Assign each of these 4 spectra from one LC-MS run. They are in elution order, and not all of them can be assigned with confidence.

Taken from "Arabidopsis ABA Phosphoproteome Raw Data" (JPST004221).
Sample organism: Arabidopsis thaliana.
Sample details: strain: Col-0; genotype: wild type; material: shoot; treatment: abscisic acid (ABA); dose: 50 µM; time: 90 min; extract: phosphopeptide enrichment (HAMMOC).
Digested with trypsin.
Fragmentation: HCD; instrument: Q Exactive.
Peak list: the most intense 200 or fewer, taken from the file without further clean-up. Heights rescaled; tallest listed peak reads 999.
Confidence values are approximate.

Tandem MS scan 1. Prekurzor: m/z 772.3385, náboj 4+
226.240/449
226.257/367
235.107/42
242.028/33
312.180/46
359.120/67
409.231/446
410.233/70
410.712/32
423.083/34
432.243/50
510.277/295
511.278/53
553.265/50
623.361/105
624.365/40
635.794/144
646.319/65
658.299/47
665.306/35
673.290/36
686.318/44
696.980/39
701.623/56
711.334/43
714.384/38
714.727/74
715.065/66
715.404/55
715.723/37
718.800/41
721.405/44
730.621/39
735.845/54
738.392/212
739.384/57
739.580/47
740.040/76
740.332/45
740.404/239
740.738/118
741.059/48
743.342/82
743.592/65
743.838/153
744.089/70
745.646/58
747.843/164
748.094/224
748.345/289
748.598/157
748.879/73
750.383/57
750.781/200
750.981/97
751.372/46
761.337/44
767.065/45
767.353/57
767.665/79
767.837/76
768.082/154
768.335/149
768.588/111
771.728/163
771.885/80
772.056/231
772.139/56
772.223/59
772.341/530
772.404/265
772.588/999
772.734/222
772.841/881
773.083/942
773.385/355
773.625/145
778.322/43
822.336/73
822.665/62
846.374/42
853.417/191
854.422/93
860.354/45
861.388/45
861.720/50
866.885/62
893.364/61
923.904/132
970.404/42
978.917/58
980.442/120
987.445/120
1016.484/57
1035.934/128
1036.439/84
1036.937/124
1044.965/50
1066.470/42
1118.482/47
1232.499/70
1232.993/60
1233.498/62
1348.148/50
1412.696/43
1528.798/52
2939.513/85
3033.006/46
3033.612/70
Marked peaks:
- b2, 235.107
- y2, 312.180
- y3, 409.231
- y3+i, 410.233
- y4, 510.277
- y4+i, 511.278
- y5, 623.361
- y5+i, 624.365
- y6, 738.392
- parent-H3PO4(4+), 747.843
- parent-H3PO4(4+)+i, 748.094
- parent-H3PO4(4+)+2i, 748.345
- parent-H3PO4(4+)+3i, 748.598
- parent-H2O(4+), 767.837
- parent-NH3(4+), 768.082
- parent-NH3(4+)+i, 768.335
- parent-NH3(4+)+2i, 768.588
- parent(4+), 772.341
- parent(4+)+i, 772.588
- parent(4+)+2i, 772.841
- y7, 853.417
- y7+i, 854.422
- b23(3+), 893.364
- b17-NH3(2+), 970.404
- b17(2+), 978.917
- y25(3+), 980.442
- y8, 1016.484
- b18(2+), 1035.934
- b18(2+)+i, 1036.439
- b18(2+)+2i, 1036.937
- b21(2+), 1232.499
- b21(2+)+i, 1232.993
- b21(2+)+2i, 1233.498
Likeliest peptide: FSS[Phospho]LEKPQFDHQNSSGSNYDDLTPHR
Certainty: very low
Not ruled out: FSSLEKPQFDHQNSS[Phospho]GSNYDDLTPHR (very low); FSSLEKPQFDHQNS[Phospho]SGSNYDDLTPHR (very low); FSSLEKPQFDHQNSSGS[Phospho]NYDDLTPHR (very low)

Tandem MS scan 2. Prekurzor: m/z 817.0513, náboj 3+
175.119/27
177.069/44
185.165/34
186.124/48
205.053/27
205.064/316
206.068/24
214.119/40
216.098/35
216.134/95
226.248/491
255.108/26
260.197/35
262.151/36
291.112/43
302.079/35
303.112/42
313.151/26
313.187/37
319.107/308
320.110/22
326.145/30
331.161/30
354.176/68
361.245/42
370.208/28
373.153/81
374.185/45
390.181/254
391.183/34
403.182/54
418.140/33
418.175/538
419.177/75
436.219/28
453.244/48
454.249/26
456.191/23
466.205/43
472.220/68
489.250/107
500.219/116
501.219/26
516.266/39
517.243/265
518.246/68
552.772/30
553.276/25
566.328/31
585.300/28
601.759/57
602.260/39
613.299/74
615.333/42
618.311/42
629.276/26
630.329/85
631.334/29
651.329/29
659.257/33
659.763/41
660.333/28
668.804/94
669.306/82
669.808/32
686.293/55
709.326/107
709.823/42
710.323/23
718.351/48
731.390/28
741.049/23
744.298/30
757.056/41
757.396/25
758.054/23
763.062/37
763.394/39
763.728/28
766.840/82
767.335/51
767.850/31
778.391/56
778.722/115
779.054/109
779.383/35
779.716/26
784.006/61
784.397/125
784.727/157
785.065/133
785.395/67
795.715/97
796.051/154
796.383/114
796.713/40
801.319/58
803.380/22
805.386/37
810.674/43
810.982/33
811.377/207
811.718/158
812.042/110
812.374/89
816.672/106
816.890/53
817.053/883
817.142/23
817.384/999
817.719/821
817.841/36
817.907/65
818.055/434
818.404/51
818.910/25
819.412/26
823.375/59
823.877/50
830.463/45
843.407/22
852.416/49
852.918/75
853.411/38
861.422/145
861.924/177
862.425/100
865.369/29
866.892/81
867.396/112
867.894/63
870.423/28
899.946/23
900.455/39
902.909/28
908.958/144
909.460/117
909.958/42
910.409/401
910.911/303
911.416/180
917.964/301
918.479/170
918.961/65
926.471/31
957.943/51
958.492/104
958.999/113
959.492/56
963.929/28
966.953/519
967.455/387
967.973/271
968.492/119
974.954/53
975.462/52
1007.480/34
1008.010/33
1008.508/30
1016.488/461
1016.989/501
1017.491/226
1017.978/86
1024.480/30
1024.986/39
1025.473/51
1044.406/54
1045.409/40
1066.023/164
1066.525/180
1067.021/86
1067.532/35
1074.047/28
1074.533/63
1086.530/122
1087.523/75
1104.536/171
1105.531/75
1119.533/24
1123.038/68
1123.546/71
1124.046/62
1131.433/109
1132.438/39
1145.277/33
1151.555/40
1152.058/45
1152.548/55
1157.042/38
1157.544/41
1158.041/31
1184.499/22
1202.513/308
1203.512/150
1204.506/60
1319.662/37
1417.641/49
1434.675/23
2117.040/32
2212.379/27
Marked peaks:
- a2, 177.069
- internal-NV-CO, 186.124
- b2, 205.064
- b2+i, 206.068
- internal-NV, 214.119
- internal-SQ, 216.098
- internal-SK, 216.134
- b3-CH4SO, 255.108
- y2, 260.197
- a3, 291.112
- b3-NH3, 302.079
- internal-DSK-H2O, 313.151
- internal-NVV, 313.187
- b3, 319.107
- b3+i, 320.110
- internal-DSK, 331.161
- b4-CH4SO, 354.176
- y3, 361.245
- internal-GNVV, 370.208
- internal-PGMS, 373.153
- a4, 390.181
- a4+i, 391.183
- internal-SSLD, 403.182
- b4, 418.175
- b4+i, 419.177
- b5-CH4SO, 453.244
- b5-CH4SO+i, 454.249
- a5, 489.250
- b5-NH3, 500.219
- b5-NH3+i, 501.219
- b5, 517.243
- b5+i, 518.246
- y11-H3PO4(2+), 552.772
- y11-H3PO4(2+)+i, 553.276
- b6-CH4SO, 566.328
- y11(2+), 601.759
- y11(2+)+i, 602.260
- b6-NH3, 613.299
- b6, 630.329
- b6+i, 631.334
- y13-H3PO4(2+), 660.333
- y13(2+), 709.326
- y13(2+)+i, 709.823
- y13(2+)+2i, 710.323
- y14(2+), 766.840
- y14(2+)+i, 767.335
- parent-H3PO4(3+), 784.397
- parent-H3PO4(3+)+i, 784.727
- parent-H3PO4(3+)+2i, 785.065
- parent-H3PO4(3+)+3i, 785.395
- parent-CH4SO(3+), 795.715
- parent-CH4SO(3+)+i, 796.051
- parent-CH4SO(3+)+2i, 796.383
- parent-CH4SO(3+)+3i, 796.713
- parent-NH3(3+), 811.377
- parent-NH3(3+)+i, 811.718
- parent(3+), 817.053
- parent(3+)+i, 817.384
- parent(3+)+2i, 817.719
- parent(3+)+3i, 818.055
- y15(2+), 823.375
- y15(2+)+i, 823.877
- y17-H3PO4(2+), 861.422
- y17-H3PO4(2+)+i, 861.924
- y17-H3PO4(2+)+2i, 862.425
- y16(2+), 866.892
- y16(2+)+i, 867.396
- y16(2+)+2i, 867.894
- b9-NH3, 900.455
- y17(2+), 910.409
- y17(2+)+i, 910.911
- y17(2+)+2i, 911.416
- y18-H3PO4(2+), 917.964
- y18-H2O(2+), 957.943
- y18(2+), 966.953
- y18(2+)+i, 967.455
- y10-H3PO4, 1007.480
- y19(2+), 1016.488
- y19(2+)+i, 1016.989
- y19(2+)+2i, 1017.491
- y20(2+), 1066.023
- y20(2+)+i, 1066.525
- y20(2+)+2i, 1067.021
- y21-H3PO4(2+), 1074.047
- y11-H3PO4, 1104.536
- y11-H3PO4+i, 1105.531
- b11, 1119.533
- y21(2+), 1123.038
- y21(2+)+i, 1123.546
- y21(2+)+2i, 1124.046
- y22(2+), 1151.555
- y22(2+)+i, 1152.058
- y11-H2O, 1184.499
- y11, 1202.513
- y11+i, 1203.512
- y11+2i, 1204.506
- y13-H3PO4, 1319.662
- y13, 1417.641
Likeliest peptide: M[Oxidation]GNVVISSLDSKPGMSQS[Phospho]SSTLK
Certainty: very low
Not ruled out: M[Oxidation]GNVVISSLDSKPGMS[Phospho]QSSSTLK (very low); M[Oxidation]GNVVISSLDSKPGMSQSS[Phospho]STLK (very low); M[Oxidation]GNVVISSLDSKPGMSQSSS[Phospho]TLK (very low)

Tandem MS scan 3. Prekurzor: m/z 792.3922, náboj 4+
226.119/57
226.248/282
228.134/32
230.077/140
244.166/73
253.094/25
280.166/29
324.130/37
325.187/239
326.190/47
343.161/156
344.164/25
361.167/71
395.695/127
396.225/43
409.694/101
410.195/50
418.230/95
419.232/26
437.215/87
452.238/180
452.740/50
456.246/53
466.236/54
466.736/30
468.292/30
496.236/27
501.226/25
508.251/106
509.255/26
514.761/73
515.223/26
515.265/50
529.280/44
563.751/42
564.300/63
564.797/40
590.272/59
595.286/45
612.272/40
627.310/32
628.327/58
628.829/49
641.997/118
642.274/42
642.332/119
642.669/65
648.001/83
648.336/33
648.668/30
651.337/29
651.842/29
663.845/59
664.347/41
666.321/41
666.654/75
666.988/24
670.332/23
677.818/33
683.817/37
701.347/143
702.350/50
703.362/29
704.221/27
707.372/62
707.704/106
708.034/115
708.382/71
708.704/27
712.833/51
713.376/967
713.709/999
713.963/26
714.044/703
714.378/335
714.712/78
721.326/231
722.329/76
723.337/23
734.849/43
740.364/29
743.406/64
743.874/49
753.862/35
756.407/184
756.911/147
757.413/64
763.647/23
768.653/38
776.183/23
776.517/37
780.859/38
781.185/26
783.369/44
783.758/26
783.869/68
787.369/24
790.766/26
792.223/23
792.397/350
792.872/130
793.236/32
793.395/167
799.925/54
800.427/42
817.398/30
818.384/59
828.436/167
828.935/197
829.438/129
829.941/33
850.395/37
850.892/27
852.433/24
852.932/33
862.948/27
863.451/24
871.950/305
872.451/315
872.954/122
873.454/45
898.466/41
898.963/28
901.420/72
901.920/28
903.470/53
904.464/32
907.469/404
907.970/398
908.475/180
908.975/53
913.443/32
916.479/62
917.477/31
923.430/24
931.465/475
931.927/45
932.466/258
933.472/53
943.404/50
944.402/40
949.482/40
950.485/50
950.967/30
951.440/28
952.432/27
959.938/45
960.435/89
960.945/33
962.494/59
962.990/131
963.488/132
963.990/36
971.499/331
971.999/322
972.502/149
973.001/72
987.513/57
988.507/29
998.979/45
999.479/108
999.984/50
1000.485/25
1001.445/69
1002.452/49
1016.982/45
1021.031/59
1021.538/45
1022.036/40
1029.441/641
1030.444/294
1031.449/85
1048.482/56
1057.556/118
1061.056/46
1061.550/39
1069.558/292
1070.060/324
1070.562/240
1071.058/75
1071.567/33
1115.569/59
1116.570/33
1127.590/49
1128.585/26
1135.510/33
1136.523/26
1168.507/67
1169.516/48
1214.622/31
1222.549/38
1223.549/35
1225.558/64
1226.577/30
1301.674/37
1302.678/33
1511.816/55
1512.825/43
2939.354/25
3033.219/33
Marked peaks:
- internal-VQ, 228.134
- y2, 244.166
- b2, 253.094
- b3, 324.130
- internal-PVQ, 325.187
- internal-PVQ+i, 326.190
- b8-H3PO4(2+), 361.167
- internal-PVQA, 396.225
- b9-H3PO4(2+), 409.694
- b9-H3PO4(2+)+i, 410.195
- y4, 418.230
- y4+i, 419.232
- b4, 437.215
- b10-H3PO4(2+), 466.236
- b10-H3PO4(2+)+i, 466.736
- b5, 508.251
- b5+i, 509.255
- b11-H3PO4(2+), 514.761
- b10(2+), 515.223
- b11-H3PO4(2+)+i, 515.265
- b11(2+), 563.751
- b12-H3PO4(2+), 564.300
- b12-H3PO4(2+)+i, 564.797
- b6, 595.286
- b13-H3PO4(2+), 628.327
- b13-H3PO4(2+)+i, 628.829
- y20(3+), 648.001
- y20(3+)+i, 648.336
- y20(3+)+2i, 648.668
- y13(2+), 651.337
- y13(2+)+i, 651.842
- b14-H3PO4(2+), 663.845
- b14-H3PO4(2+)+i, 664.347
- y7, 701.347
- y7+i, 702.350
- b14(2+), 712.833
- y22(3+), 713.376
- y22(3+)+i, 713.709
- y22(3+)+2i, 714.044
- y22(3+)+3i, 714.378
- b8-H3PO4, 721.326
- b8-H3PO4+i, 722.329
- b8-H3PO4+2i, 723.337
- y15(2+), 756.407
- y15(2+)+i, 756.911
- y15(2+)+2i, 757.413
- parent(4+), 792.397
- y16(2+), 799.925
- y16(2+)+i, 800.427
- b9-H3PO4, 818.384
- y17(2+), 828.436
- y17(2+)+i, 828.935
- y17(2+)+2i, 829.438
- y17(2+)+3i, 829.941
- y18-H2O(2+), 862.948
- y18-H2O(2+)+i, 863.451
- y18(2+), 871.950
- y18(2+)+i, 872.451
- y18(2+)+2i, 872.954
- y18(2+)+3i, 873.454
- y9-H2O, 898.466
- y19(2+), 907.469
- y19(2+)+i, 907.970
- y19(2+)+2i, 908.475
- y19(2+)+3i, 908.975
- y9, 916.479
- y9+i, 917.477
- b10-H3PO4, 931.465
- b10-H3PO4+i, 932.466
- b10-H3PO4+2i, 933.472
- y20-H2O(2+), 962.494
- y20-NH3(2+), 962.990
- y20-NH3(2+)+i, 963.488
- y20-NH3(2+)+2i, 963.990
- y20(2+), 971.499
- y20(2+)+i, 971.999
- y20(2+)+2i, 972.502
- y20(2+)+3i, 973.001
- y10, 987.513
- a10, 1001.445
- a10+i, 1002.452
- y21(2+), 1021.031
- y21(2+)+i, 1021.538
- y21(2+)+2i, 1022.036
- b10, 1029.441
- b10+i, 1030.444
- b10+2i, 1031.449
- y22(2+), 1069.558
- y22(2+)+i, 1070.060
- y22(2+)+2i, 1070.562
- y22(2+)+3i, 1071.058
- y11, 1115.569
- y11+i, 1116.570
- b12-H3PO4, 1127.590
- b12-H3PO4+i, 1128.585
- b12, 1225.558
- y13, 1301.674
- y13+i, 1302.678
- y15, 1511.816
- y15+i, 1512.825
Likeliest peptide: HDAIASGS[Phospho]PLPVQASGSPLSVQASKPADSSPK
Certainty: very high
Not ruled out: none
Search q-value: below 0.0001
Order not shown by the fragments: H1-D2, G7-L10, P18-L19, S20-V21, S24-K25, P26-D28, P31-K32
Probable co-eluting peptide: DNLLGPQANQTSSGSSNIDNWR/3 at m/z 792.04, with b2 230.077, b3 343.161, b4 456.246, y4 590.272, y6 817.398, y9 1048.482, y10 1135.510, y11 1222.549

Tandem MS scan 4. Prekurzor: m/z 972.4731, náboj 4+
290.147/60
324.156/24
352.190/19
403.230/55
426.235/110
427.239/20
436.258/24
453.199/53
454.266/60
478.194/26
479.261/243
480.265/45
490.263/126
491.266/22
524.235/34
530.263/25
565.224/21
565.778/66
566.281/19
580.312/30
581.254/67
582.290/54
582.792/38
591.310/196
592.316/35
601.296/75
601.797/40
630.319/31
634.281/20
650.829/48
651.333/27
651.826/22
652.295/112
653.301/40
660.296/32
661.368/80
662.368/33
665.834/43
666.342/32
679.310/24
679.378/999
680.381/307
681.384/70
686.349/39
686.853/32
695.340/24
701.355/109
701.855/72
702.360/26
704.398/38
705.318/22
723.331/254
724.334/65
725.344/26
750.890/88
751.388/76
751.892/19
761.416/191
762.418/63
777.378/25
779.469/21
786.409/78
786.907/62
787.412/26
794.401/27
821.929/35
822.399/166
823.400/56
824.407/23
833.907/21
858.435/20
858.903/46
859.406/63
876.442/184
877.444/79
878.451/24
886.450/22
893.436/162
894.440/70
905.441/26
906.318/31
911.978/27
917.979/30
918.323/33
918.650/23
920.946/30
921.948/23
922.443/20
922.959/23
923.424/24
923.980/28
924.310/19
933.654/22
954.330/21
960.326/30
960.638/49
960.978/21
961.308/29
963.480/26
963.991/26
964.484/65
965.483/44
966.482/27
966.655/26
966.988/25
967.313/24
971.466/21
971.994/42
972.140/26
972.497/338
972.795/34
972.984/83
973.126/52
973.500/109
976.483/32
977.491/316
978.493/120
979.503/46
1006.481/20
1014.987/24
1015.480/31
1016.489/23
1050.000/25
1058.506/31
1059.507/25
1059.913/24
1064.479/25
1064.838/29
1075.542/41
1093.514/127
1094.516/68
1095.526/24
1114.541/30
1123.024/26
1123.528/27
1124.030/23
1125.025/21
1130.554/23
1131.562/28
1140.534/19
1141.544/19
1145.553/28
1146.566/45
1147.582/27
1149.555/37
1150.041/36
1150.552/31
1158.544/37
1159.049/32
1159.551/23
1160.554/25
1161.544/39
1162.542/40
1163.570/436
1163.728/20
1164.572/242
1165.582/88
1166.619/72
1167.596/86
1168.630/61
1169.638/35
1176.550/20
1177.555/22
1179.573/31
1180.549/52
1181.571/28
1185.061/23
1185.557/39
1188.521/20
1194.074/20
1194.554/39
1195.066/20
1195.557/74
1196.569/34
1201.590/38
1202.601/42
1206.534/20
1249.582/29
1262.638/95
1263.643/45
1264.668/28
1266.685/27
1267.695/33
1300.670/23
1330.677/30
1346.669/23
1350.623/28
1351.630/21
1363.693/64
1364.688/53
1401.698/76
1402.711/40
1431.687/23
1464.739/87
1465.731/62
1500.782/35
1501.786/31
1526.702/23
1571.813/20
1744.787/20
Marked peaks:
- y2, 290.147
- y3, 403.230
- y16(3+), 591.310
- y11(2+), 601.296
- y11(2+)+i, 601.797
- y5-H2O, 661.368
- y5-H2O+i, 662.368
- y5, 679.378
- y5+i, 680.381
- y5+2i, 681.384
- y13(2+), 701.355
- y13(2+)+i, 701.855
- y13(2+)+2i, 702.360
- y14(2+), 750.890
- y14(2+)+i, 751.388
- y14(2+)+2i, 751.892
- b23(3+), 858.435
- y16(2+), 886.450
- y17-H2O(2+), 920.946
- b17-NH3(2+), 922.959
- y18-H3PO4(2+), 964.484
- b18-NH3(2+), 1006.481
- b18(2+), 1014.987
- b18(2+)+i, 1015.480
- b19-NH3(2+), 1050.000
- b19(2+), 1058.506
- y10, 1114.541
- b21-H2O(2+), 1185.061
- b21-NH3(2+), 1185.557
- b21(2+), 1194.074
- y11, 1201.590
- y11+i, 1202.601
- y13, 1401.698
- y13+i, 1402.711
- y14, 1500.782
- y14+i, 1501.786
Likeliest peptide: M[Oxidation]S[Phospho]VGLKVSAFLHPTLALS[Phospho]SRDVSLSSSSSSLYLDR
Certainty: very low
Not ruled out: M[Oxidation]S[Phospho]VGLKVSAFLHPTLALSS[Phospho]RDVSLSSSSSSLYLDR (very low); M[Oxidation]SVGLKVS[Phospho]AFLHPTLALS[Phospho]SRDVSLSSSSSSLYLDR (very low); M[Oxidation]SVGLKVS[Phospho]AFLHPTLALSS[Phospho]RDVSLSSSSSSLYLDR (very low)